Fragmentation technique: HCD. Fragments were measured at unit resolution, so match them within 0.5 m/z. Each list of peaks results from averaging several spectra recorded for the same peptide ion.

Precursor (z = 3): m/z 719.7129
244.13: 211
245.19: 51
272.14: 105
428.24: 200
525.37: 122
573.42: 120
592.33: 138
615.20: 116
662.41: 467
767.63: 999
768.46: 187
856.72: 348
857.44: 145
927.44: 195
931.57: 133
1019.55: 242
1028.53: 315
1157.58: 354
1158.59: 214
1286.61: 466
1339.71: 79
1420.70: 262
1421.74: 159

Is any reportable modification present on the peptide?
Yes. Modification entry: a heavy SILAC label on L7.

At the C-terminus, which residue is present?
Arginine, written R.

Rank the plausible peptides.
1) ADQIPVL(+6.02)KEETQHATVSER [near certain]

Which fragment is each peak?
662.41  y6
927.44  y8
1028.53  y9
1157.58  y10
1286.61  y11
767.63  y13^2
615.20  y16^3
428.24  b4
525.37  b5
573.42  y5-H2O
856.72  y15-H2O^2
1158.59  y10 M+1

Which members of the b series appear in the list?
b4 and b5.

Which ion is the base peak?
Identity of m/z 767.63: y13^2 - the last 13 residues (LKEETQHATVSER), charge 2+.

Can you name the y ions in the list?
y6, y8, y9, y10, y11, y13 and y16.

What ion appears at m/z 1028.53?
The peak at m/z 1028.53 is the ion y9, which here means the last 9 residues (TQHATVSER), charge 1+.